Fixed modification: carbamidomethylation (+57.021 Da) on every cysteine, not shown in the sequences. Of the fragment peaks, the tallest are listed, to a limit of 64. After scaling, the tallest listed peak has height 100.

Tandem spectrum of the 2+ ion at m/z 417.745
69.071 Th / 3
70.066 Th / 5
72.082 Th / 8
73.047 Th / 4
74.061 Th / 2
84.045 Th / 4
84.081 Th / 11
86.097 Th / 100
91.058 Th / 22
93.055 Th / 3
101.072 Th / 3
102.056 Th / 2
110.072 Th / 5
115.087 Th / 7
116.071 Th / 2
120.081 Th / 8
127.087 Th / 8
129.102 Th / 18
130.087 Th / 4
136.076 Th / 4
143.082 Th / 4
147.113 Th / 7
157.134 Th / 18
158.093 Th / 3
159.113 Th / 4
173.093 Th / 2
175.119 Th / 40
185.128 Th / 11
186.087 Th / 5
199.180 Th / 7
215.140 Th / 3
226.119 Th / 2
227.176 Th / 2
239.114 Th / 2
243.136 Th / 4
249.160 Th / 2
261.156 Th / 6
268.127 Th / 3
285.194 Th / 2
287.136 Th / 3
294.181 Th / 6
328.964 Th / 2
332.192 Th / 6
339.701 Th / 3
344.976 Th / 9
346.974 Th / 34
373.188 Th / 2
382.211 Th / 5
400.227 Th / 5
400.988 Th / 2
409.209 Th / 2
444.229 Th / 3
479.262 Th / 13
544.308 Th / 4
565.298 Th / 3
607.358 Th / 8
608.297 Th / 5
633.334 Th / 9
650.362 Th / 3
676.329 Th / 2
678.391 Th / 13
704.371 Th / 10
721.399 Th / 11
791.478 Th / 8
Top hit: IAK[Carbamyl]FANK
Probability: 90%
Bonds covered: 6 of 6; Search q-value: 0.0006; From protein: Pyruvate kinase (pyk, A0A069PYA5); Protein's organism: Pseudomonas aeruginosa; Neutral mass: 833.475 Da; Order taken from the database: none
Peak labels: imm(K-NH3) = 84.081, imm(L/I) = 86.097, imm(F) = 120.081, y1-H2O = 129.102, y1-NH3 = 130.087, y1 = 147.113, a2 = 157.134, b2 = 185.128, y2 = 261.156, y3 = 332.192, y4 = 479.262, y5-NH3 = 633.334, y5 = 650.362, y6-NH3 = 704.371, y6 = 721.399

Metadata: The sample material stems from Pseudomonas aeruginosa BWHPSA046. Conditions of this sample: strain: PAO1; material: total cell lysate; extract: streptavidin enrichment of desthiobiotin-clicked proteins. enzyme=trypsin. Note that the instrument was Q Exactive Plus. Fragment peaks have been charge-reduced to 1+ wherever their charge could be determined.